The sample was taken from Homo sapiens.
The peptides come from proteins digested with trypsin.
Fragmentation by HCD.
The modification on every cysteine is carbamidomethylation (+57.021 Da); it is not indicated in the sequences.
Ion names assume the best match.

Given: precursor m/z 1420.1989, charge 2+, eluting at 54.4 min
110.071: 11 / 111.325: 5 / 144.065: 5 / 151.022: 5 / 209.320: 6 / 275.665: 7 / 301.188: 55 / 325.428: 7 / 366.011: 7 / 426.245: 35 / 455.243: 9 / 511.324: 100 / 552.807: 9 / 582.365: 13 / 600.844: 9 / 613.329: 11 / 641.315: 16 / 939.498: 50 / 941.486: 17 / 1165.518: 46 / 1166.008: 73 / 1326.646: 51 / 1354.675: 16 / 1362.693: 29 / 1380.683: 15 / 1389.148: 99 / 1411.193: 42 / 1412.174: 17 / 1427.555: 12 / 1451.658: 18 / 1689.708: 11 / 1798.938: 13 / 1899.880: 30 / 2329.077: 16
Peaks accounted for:
y3 301.188
y5 511.324
y6 582.365
y9 939.498
b8 941.486
y13 1354.675
parent-NH3++ 1411.193
b17 1899.880
Proposed peptide: DQNRNVTLTLAEEASQEPEMAPLGPK at M+1
ID confidence: uncertain